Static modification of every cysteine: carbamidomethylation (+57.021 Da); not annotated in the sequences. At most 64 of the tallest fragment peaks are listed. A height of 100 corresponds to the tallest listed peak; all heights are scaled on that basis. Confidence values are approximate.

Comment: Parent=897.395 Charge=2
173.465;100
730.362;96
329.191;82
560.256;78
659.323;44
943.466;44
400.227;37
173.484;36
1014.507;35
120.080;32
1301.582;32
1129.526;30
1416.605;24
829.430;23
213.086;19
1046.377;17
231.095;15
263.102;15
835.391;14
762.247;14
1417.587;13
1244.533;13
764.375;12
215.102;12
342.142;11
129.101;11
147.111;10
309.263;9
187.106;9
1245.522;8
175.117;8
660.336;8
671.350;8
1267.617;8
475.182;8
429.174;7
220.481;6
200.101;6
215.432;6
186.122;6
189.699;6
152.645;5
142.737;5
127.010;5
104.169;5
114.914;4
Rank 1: ETFDGDDANVAVCAPGR (secure)
Molecular formula: C73H112N22O29S; Calculated monoisotopic mass: 1792.7686 Da; Explained intensity: 64%; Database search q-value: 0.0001; Source protein: Galactokinase (H4Q32_016387, A0ABQ8M611); Location: 23-39; Protein's organism: Labeo rohita; Neutral mass: 1792.775 Da; Order not shown by the fragments: E1-T2, G5-D6, P15-G16
Identified fragments: 120.080: F immonium | 175.117: y(1) | 213.086: b(2)-H2O | 231.095: b(2) | 263.102: internal FD | 329.191: y(3) | 400.227: y(4) | 475.182: b(4)-H2O | 560.256: y(5) | 659.323: y(6) | 730.362: y(7) | 762.247: b(7)-H2O | 829.430: y(8) | 943.466: y(9) | 1014.507: y(10) | 1129.526: y(11) | 1301.582: y(13) | 1416.605: y(14)

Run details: Species of origin: Labeo rohita. The sample: material: intestine tissue; treatment: vehicle (PBS injection); time: 48 hours post infection. Protease used: trypsin. Recorded with HCD fragmentation (instrument: Orbitrap Fusion).